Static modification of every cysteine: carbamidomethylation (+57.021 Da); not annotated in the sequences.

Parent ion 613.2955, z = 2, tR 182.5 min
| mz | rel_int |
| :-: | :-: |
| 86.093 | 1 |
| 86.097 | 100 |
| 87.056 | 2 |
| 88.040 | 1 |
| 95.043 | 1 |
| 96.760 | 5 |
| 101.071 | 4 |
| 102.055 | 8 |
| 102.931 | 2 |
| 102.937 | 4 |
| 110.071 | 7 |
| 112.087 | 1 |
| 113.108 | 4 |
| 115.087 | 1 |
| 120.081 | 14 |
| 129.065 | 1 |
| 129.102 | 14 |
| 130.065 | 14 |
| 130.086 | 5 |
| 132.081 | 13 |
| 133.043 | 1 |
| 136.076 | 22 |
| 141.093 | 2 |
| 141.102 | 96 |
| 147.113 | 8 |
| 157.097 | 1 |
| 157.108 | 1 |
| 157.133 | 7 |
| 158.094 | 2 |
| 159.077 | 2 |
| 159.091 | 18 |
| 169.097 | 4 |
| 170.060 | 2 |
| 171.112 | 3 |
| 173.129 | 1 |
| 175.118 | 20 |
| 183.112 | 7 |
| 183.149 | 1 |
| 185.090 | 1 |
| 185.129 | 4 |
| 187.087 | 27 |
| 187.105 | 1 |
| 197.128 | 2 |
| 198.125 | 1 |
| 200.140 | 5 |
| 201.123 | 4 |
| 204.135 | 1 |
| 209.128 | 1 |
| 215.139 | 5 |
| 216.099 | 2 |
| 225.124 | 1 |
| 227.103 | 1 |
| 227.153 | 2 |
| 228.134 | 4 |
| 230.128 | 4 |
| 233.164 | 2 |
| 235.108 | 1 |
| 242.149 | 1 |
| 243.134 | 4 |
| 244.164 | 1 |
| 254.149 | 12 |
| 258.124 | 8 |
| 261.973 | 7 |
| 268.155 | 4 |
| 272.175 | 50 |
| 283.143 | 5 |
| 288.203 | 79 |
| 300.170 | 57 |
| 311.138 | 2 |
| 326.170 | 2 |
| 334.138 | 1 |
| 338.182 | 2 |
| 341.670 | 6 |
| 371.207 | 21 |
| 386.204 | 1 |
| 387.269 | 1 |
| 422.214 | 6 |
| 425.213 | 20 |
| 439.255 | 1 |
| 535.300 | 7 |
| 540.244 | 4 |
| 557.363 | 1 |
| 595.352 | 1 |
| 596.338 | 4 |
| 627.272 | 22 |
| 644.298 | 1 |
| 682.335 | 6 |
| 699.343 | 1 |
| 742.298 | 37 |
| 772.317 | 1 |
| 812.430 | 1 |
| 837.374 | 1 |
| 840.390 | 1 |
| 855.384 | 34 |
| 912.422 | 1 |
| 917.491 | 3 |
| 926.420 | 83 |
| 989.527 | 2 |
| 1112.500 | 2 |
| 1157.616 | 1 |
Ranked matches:
#1 LWAIDSDSYR | confident, 99%
Molecular formula: C55H80N14O18; Share of listed intensity explained: 53%; Bonds covered: 9 of 9; Precursor neutral mass: 1224.576 Da; Order not shown by the fragments: none
Peak annotations: 86.097 [Imm-L/I] | 88.040 [Imm-D] | 112.087 [Imm-R-NH3] | 136.076 [Imm-Y] | 157.108 [y1-H2O] | 157.133 [internal-AI-CO] | 158.094 [y1-NH3] | 159.091 [Imm-W] | 175.118 [y1] | 185.129 [internal-AI] | 230.128 [internal-WA-CO] | 258.124 [internal-WA] | 272.175 [a2] | 300.170 [b2] | 338.182 [y2] | 371.207 [b3] | 425.213 [y3] | 540.244 [y4] | 627.272 [y5] | 742.298 [y6] | 837.374 [y7-H2O] | 855.384 [y7] | 926.420 [y8] | 1112.500 [y9]

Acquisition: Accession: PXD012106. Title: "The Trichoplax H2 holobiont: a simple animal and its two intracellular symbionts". The sample comes from Trichoplax sp. H2. Experimental condition: material: whole animals. Digestion of the proteins employed trypsin. These are HCD spectra acquired on Q Exactive.